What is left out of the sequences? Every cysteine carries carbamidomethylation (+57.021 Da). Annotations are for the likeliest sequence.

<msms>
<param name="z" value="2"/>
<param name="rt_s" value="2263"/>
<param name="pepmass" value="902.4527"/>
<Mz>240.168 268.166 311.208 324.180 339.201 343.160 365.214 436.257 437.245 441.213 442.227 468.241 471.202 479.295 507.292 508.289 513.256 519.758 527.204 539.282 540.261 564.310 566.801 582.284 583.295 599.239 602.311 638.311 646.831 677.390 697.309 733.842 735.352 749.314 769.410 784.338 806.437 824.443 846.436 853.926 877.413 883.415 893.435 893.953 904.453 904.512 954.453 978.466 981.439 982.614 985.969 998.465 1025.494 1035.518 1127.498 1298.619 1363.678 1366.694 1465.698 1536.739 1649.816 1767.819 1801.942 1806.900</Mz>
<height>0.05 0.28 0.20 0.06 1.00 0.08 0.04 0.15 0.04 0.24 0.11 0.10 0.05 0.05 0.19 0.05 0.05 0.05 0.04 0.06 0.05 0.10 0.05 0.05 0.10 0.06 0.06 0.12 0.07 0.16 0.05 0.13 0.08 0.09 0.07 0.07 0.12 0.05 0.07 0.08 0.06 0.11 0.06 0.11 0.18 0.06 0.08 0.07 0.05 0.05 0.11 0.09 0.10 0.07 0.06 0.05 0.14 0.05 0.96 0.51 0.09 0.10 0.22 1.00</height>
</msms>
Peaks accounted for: y3 = 441.213 | y5 = 583.295 | y9 = 998.465 | y10 = 1127.498 | y14 = 1465.698 | y15 = 1536.739 | y16 = 1649.816 | y17 2+ = 853.926 | b3 = 268.166 | b4 = 339.201 | b5 = 436.257 | b6 = 507.292 | b7 = 564.310 | b8 = 677.390 | b9 = 806.437 | b11 = 1035.518 | b15 = 1363.678 | y9-NH3 = 981.439 | a3 = 240.168 | a4 = 311.208 | a6 = 479.295 | precursor-H2O 2+ = 893.435 | precursor-NH3 2+ = 893.953 | int PAGIE = 468.241 | int PAGIEN = 582.284
Likeliest peptide: PGLAPAGIENDSVAAYMK (confidence 99%)
Chemical formula: C79H126N20O26S
Theoretical neutral mass: 1802.8873 Da
Intensity explained: 56%
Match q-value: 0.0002
Order not shown by the fragments: N10-D11, S12-V13, Y16-K18

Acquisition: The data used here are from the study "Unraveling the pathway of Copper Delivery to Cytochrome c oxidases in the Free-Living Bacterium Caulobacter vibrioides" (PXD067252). The specimen is from Caulobacter vibrioides NA1000. Digest: trypsin. Run on timsTOF Pro.